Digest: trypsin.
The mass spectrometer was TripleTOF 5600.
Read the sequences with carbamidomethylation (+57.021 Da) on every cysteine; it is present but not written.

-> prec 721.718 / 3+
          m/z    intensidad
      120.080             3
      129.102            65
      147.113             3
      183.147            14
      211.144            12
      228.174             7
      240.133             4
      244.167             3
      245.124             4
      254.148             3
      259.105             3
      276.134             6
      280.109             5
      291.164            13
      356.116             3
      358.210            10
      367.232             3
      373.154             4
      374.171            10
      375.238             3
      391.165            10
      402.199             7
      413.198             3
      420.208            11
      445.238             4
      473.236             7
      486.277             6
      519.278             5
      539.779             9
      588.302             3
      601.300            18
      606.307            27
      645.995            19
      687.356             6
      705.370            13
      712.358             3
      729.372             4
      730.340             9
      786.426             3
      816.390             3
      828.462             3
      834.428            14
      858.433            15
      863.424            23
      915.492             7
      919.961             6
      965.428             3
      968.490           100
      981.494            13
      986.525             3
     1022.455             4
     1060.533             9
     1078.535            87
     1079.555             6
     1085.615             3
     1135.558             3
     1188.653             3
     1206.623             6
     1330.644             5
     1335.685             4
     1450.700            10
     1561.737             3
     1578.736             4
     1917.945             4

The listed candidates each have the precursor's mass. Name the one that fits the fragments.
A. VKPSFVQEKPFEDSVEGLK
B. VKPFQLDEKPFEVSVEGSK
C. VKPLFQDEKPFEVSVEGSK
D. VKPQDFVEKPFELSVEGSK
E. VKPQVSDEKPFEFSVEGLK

Option C: VKPLFQDEKPFEVSVEGSK.

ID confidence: 0.99
Identified fragments: {"imm F": 120.080, "y1-H2O": 129.102, "y1": 147.113, "b2-NH3": 211.144, "b2": 228.174, "int(FQ)": 276.134, "y3": 291.164, "int(PLF)": 358.210, "int(PFE)": 374.171, "y4-H2O": 402.199, "y4": 420.208, "int(PFEV)": 473.236, "y5": 519.278, "y10++": 539.779, "y6-H2O": 588.302, "int(PLFQD)": 601.300, "y6": 606.307, "y17+++": 645.995, "y7-H2O": 687.356, "y7": 705.370, "int(PLFQDE)": 730.340, "b7": 828.462, "y8": 834.428, "y15++": 863.424, "y16++": 919.961, "y17++": 968.490, "y9": 981.494, "y10-H2O": 1060.533, "y10": 1078.535, "b9": 1085.615, "y11": 1206.623, "y12": 1335.685, "y13": 1450.700, "y14-NH3": 1561.737, "y14": 1578.736, "y17-H2O": 1917.945}